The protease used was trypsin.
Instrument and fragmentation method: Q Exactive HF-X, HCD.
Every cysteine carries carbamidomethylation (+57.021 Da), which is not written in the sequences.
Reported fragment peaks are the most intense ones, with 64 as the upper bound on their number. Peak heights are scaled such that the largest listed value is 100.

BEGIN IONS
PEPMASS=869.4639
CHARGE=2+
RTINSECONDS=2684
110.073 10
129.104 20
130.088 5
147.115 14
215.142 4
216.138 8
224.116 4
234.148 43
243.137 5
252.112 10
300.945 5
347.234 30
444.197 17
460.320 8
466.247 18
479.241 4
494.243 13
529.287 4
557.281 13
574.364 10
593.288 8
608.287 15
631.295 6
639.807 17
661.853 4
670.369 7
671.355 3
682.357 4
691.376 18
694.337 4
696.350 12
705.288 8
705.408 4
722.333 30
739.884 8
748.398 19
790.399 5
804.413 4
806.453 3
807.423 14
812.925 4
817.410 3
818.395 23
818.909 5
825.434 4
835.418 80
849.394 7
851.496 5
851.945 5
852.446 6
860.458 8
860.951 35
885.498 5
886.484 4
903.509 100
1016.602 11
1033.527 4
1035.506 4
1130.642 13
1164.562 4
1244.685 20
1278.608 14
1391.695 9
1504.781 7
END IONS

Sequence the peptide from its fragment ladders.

With m/z 869.4639 and charge 2+, the precursor has a neutral mass of 1736.913 Da.

y fragments, read from the C-terminus, starting with one water and one proton (19.018):
y1 147.115: +128.097 = K
y2 234.148: +87.033 = S
y3 347.234: +113.086 = L/I
y4 460.320: +113.086 = L/I
y5 574.364: +114.044 = N
y6 705.408: +131.044 = M
y7 806.453: +101.045 = T
y8 903.509: +97.056 = P
y9 1016.602: +113.093 = L/I
y10 1130.642: +114.040 = N
y11 1244.685: +114.043 = N
Last y ion to MH+: 493.24 = a stretch that the mass alone does not identify

b series, reading in from the N-terminus, initial value a proton (1.007):
b2 243.137: +242.130 = a gap that may be E + L/I, or K + N (this step gives no order)
b4 494.243: +251.106 = a gap that may be H + N (this step gives no order)
b5 608.287: +114.044 = N
b6 722.333: +114.046 = N
b7 835.418: +113.085 = L/I
b9 1033.527: +198.109 = a gap that may be P + T (this step gives no order)
b10 1164.562: +131.035 = M
b11 1278.608: +114.046 = N
b12 1391.695: +113.087 = L/I
b13 1504.781: +113.086 = L/I
Subtract the last b ion from the whole peptide (MH+, less water): 215.13 = a gap that may be K + S (this step gives no order)

Combined: (242.130 Da)(251.106 Da)NNLPTMNLLSK. These steps give only the mass of each gap. Mass does not tell L from I, so L stands for either.

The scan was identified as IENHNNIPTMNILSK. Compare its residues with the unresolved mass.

242.130: IE, 242.127 by calculation
251.106: NH, 251.102 by calculation
Whole peptide: calculated 1736.888 Da, measured 1736.913.

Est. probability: 99%
Labelled peaks:
110.073	imm. H
129.104	y1-H2O
130.088	y1-NH3
147.115	y1
215.142	a2
216.138	y2-H2O
224.116	NH-CO internal
234.148	y2
243.137	b2
252.112	NH internal
347.234	y3
444.197	PTMN internal
460.320	y4
466.247	a4
479.241	HNNI internal
494.243	b4
557.281	PTMNI internal
574.364	y5
608.287	b5
631.295	b11-NH3^2
639.807	b11^2
670.369	PTMNIL internal
691.376	y12^2
694.337	a6
696.350	b12^2
705.408	y6
722.333	b6
739.884	y13-NH3^2
748.398	y13^2
804.413	y14-NH3^2
806.453	y7
807.423	a7
812.925	y14^2
817.410	b7-H2O
818.395	b7-NH3
835.418	b7
860.458	parent-H2O^2
860.951	parent-NH3^2
885.498	y8-H2O
886.484	y8-NH3
903.509	y8
1016.602	y9
1033.527	b9
1130.642	y10
1164.562	b10
1244.685	y11
1278.608	b11
1391.695	b12
1504.781	b13